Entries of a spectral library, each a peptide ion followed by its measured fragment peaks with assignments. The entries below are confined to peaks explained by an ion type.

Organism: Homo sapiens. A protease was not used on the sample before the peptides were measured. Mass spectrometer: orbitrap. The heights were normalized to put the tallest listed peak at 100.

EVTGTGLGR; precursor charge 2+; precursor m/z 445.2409
mz[72.082] = 15 <imm(V)>
mz[74.061] = 30 <imm(T)>
mz[84.046] = 6 <imm(E-H2O)>
mz[86.097] = 9 <imm(L/I)>
mz[102.055] = 6 <a1>
mz[112.087] = 3 <imm(R-NH3)>
mz[131.081] = 4 <TG-CO internal>
mz[158.092] = 2 <y1-NH3>
mz[159.077] = 9 <TG internal>
mz[175.119] = 10 <y1>
mz[201.124] = 86 <a2>
mz[211.108] = 13 <b2-H2O>
mz[229.119] = 16 <b2>
mz[232.142] = 12 <y2>
mz[242.114] = 4 <TGT-H2O internal>
mz[243.146] = 7 <y5-H2O(2+)>
mz[260.125] = 5 <TGT internal>
mz[312.155] = 12 <b3-H2O>
mz[345.223] = 7 <y3>
mz[369.178] = 2 <b4-H2O>
mz[402.246] = 47 <y4>
mz[485.281] = 2 <y5-H2O>
mz[503.297] = 25 <y5>
mz[542.309] = 22 <y6-H2O>
mz[560.316] = 57 <y6>
mz[643.353] = 50 <y7-H2O>
mz[661.364] = 100 <y7>
Chance of being right: 99%